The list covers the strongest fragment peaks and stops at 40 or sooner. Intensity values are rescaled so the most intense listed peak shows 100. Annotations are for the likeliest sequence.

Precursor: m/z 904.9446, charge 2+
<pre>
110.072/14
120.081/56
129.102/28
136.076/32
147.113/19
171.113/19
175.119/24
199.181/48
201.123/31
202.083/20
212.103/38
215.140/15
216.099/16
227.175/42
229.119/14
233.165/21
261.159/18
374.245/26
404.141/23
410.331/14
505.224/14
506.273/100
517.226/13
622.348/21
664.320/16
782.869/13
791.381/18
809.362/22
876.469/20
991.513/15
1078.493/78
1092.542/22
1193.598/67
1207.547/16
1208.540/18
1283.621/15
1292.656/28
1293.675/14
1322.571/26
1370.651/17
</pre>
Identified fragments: 175.119: y1+, 202.083: b2+, 404.141: b4+, 517.226: b5+, 664.320: y5+, 876.469: y7+, 991.513: y8+, 1092.542: y9+, 1193.598: y10+, 1292.656: y11+
Likeliest peptide: NSSDLVTTDLVTAMWR
Posterior probability: 99%
Mods: none
Formula: C77H125N21O27S
Calculated mass: 1807.8774 Da
Precursor error: -1.5 ppm
Intensity explained: 23%
Bond coverage: 9 of 15
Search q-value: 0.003
Protein: Innexin (inx, A0A9D4DL33)
Position in protein: 339-354
Precursor neutral mass: 1807.875 Da
Probable co-eluting peptide: IIFLDEPTAGMDPFSR [z=2] - 227.175: b2+, 374.245: b3+, 506.273: y4+, 809.362: y7+, 1078.493: y10+, 1207.547: y11+, 1322.571: y12+

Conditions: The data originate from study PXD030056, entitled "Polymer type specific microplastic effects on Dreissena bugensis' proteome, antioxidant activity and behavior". Organism: Dreissena rostriformis bugensis. The sample: material: digestive gland. The proteins underwent trypsin digestion. Data were collected on Q Exactive HF-X.